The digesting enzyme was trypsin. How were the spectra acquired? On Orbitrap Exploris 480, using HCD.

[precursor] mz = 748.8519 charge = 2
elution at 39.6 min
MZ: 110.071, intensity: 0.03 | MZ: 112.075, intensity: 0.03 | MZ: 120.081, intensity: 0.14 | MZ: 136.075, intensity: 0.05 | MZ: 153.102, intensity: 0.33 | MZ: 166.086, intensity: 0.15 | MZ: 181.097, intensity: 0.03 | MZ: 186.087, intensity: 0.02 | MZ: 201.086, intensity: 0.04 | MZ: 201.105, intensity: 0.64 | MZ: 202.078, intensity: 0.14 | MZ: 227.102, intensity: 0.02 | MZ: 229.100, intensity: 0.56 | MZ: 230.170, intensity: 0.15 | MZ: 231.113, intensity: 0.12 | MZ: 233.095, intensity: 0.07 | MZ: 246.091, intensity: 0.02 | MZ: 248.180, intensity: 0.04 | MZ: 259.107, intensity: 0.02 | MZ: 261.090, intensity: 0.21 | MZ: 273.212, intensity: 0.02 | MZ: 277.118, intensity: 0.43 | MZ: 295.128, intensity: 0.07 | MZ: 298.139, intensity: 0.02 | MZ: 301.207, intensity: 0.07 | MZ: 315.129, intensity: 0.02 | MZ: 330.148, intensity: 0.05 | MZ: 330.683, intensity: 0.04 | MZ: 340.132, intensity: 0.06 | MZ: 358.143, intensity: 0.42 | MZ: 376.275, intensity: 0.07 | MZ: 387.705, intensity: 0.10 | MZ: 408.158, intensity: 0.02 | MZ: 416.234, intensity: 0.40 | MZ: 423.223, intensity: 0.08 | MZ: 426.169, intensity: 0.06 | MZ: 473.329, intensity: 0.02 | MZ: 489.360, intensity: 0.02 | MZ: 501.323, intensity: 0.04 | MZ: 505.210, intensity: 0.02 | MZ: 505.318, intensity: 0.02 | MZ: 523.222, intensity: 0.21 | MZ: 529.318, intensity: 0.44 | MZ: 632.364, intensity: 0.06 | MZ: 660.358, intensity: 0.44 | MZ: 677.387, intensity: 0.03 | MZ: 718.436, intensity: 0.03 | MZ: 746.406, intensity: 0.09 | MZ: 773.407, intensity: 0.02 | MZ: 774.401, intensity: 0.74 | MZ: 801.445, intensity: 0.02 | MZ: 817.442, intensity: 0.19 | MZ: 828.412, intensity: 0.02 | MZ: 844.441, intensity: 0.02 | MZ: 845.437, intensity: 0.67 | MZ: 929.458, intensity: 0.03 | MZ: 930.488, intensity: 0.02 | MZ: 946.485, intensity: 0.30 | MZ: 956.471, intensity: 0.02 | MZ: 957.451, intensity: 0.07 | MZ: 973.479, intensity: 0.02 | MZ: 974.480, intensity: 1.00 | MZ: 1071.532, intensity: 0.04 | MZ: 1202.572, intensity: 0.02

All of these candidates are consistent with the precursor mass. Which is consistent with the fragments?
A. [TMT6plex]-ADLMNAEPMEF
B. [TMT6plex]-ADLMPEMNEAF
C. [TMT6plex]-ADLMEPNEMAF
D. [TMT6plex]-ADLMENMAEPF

The peptide is [TMT6plex]-ADLMNAEPMEF (A).

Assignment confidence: confident
Marked peaks: 120.081 is imm(F), 166.086 is y1, 186.087 is NA internal, 201.086 is AE internal, 201.105 is PM-CO internal, 227.102 is EP internal, 229.100 is PM internal, 230.170 is whole tag, 233.095 is ME-CO internal, 246.091 is MN internal, 261.090 is ME internal, 273.212 is a1, 277.118 is y2-H2O, 295.128 is y2, 298.139 is AEP internal, 301.207 is b1, 315.129 is NAE internal, 340.132 is EPM-H2O internal, 358.143 is EPM internal, 408.158 is y3-H2O, 416.234 is b2, 426.169 is y3, 501.323 is a3, 505.210 is y4-H2O, 523.222 is y4, 529.318 is b3, 632.364 is a4, 660.358 is b4, 746.406 is a5, 774.401 is b5, 817.442 is a6, 828.412 is b6-NH3, 845.437 is b6, 946.485 is a7, 956.471 is b7-H2O, 957.451 is b7-NH3, 974.480 is b7, 1071.532 is b8, 1202.572 is b9